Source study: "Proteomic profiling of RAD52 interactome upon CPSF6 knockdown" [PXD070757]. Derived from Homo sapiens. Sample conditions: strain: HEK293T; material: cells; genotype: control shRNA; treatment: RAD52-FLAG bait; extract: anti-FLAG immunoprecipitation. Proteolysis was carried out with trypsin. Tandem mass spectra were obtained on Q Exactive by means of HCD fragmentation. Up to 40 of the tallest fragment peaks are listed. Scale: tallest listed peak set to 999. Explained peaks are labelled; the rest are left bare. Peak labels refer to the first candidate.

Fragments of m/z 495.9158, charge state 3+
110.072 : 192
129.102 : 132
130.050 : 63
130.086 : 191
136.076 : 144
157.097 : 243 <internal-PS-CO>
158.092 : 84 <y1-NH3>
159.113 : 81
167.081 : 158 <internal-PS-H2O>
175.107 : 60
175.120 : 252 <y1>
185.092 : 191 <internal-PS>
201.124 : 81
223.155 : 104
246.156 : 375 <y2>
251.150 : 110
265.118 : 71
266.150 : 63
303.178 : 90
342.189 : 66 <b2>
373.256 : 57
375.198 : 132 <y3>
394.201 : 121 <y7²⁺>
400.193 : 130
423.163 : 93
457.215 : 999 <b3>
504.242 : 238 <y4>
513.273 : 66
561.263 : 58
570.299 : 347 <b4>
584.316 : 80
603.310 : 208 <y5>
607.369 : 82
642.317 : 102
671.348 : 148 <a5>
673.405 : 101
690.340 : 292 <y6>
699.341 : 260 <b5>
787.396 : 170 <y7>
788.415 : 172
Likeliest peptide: (cam)-RQDLEPSVEEAR
Confidence: medium, 75%
Other possibilities: other (very low, 25%)